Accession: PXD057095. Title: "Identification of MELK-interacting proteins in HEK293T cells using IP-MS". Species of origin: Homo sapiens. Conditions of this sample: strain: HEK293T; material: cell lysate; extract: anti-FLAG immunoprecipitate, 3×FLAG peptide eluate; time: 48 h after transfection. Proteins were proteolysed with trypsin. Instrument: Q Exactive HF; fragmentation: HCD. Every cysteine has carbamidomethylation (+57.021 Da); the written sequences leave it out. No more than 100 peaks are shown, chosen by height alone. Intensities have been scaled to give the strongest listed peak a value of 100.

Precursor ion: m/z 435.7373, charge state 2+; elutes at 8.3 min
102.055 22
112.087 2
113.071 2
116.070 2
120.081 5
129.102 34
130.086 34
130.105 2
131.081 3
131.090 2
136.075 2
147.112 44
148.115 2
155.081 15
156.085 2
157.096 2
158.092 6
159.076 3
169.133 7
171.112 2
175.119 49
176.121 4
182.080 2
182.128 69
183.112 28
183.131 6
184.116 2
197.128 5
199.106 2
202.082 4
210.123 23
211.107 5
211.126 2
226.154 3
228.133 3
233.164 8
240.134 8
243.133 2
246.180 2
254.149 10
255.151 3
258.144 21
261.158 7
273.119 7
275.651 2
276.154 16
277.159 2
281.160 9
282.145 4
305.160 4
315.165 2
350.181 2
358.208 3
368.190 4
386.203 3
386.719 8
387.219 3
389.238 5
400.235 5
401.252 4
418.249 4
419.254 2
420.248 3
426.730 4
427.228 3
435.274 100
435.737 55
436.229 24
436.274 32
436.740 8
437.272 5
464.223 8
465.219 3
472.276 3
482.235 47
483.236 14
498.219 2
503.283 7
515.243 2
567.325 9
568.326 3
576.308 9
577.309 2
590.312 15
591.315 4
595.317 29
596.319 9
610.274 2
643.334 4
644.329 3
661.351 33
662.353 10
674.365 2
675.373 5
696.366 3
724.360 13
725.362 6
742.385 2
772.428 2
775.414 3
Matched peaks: no assignments
Peptide: no reliable match
Precursor neutral mass: 869.460 Da